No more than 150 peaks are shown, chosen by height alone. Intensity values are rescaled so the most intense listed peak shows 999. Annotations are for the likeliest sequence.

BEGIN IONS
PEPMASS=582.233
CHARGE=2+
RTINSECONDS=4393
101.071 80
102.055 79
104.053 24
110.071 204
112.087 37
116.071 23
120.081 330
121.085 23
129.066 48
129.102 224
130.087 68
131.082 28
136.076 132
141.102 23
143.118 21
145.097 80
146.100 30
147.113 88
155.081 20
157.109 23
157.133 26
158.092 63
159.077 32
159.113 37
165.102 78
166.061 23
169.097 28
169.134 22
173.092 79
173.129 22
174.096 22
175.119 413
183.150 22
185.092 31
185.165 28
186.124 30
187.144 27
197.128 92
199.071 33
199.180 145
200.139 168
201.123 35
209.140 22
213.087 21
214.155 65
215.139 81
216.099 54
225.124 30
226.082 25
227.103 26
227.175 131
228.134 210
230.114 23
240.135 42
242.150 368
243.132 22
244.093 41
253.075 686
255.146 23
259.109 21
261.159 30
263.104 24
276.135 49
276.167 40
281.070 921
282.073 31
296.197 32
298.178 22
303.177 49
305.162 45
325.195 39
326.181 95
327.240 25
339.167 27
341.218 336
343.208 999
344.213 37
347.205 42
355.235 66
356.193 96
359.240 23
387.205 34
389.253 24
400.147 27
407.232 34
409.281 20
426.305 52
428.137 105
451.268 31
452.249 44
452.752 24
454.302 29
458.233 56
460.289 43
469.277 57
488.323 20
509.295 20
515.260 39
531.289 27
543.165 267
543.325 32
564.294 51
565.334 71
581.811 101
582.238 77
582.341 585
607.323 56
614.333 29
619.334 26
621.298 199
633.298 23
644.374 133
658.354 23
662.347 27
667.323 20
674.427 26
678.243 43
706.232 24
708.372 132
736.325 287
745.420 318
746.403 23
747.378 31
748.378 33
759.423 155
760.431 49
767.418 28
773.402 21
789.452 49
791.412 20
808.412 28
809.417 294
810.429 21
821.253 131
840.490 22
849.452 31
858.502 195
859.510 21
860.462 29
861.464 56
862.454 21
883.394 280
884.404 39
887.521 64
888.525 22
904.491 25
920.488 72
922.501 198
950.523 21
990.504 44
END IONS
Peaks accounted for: y1 = 175.119; y3 = 343.208; y4 = 458.233; y5 = 621.298; y6 = 736.325; y7 = 883.394; b2 = 281.070; b3 = 428.137; b4 = 543.165; b5 = 706.232; b6 = 821.253; y1-H2O = 157.109; y1-NH3 = 158.092; y3-H2O = 325.195; y3-NH3 = 326.181; a2 = 253.075; a3 = 400.147; internal PA-CO = 141.102; internal PA = 169.097; internal DP-CO = 185.092; internal DP = 213.087; internal FD = 263.104; Imm-H = 110.071; Imm-R-NH3 = 112.087; Imm-F = 120.081; Imm-Y = 136.076; Imm-F 13C = 121.085; b2 13C = 282.073; y3 13C = 344.213; y7 13C = 884.404
Best match: C(+39.99)HFDYDPAR
Match confidence: fair
Alternative assignments: none found
Measured neutral mass: 1162.451 Da

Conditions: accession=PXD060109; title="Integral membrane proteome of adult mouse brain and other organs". Derived from Mus musculus. Recorded for this sample: genotype: wild type; material: forebrain; extract: integral membrane fraction (carbonate-extracted); time: adult. Proteolytic enzyme: trypsin.